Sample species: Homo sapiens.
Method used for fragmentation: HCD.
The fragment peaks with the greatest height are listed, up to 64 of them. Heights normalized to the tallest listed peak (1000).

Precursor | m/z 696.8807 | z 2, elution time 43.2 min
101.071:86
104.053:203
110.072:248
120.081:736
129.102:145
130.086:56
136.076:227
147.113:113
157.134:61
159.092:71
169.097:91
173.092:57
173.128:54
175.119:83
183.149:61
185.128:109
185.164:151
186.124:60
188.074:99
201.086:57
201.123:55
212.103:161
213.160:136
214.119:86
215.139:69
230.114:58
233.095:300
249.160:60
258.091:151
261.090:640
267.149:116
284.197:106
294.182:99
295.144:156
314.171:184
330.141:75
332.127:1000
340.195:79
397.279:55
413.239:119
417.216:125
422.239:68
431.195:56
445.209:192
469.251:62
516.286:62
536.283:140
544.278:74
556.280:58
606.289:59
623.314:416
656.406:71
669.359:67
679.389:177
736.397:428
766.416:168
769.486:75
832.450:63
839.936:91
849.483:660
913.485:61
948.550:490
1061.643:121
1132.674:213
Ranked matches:
* MEALVLISNQFK | secure
Mods: none; Elemental formula: C63H105N15O18S; Explained intensity: 74%; Bonds covered: 10 of 11; Protein match: Exportin-5 (XPO5, Q9HAV4); Measured neutral mass: 1391.747 Da; Order not fixed by the main ion series: M1-E2
Fragment annotation: 101.071 imm(Q), 104.053 imm(M), 120.081 imm(F), 129.102 y1-H2O+, 130.086 y1-NH3+, 147.113 y1+, 157.134 internal AL-CO, 173.092 internal EA-CO, 173.128 internal IS-CO, 185.128 internal AL, 185.164 internal LV-CO, 201.086 internal EA, 201.123 internal IS, 213.160 internal LV, 233.095 a2+, 261.090 b2+, 284.197 internal ALV, 294.182 y2+, 314.171 internal EAL, 330.141 internal SNQ, 332.127 b3+, 397.279 internal ALVL, 413.239 internal EALV, 417.216 a4+, 422.239 y3+, 445.209 b4+, 516.286 a5+, 536.283 y4+, 544.278 b5+, 606.289 y5-NH3+, 623.314 y5+, 736.397 y6+, 832.450 y7-NH3+, 849.483 y7+, 948.550 y8+, 1061.643 y9+, 1132.674 y10+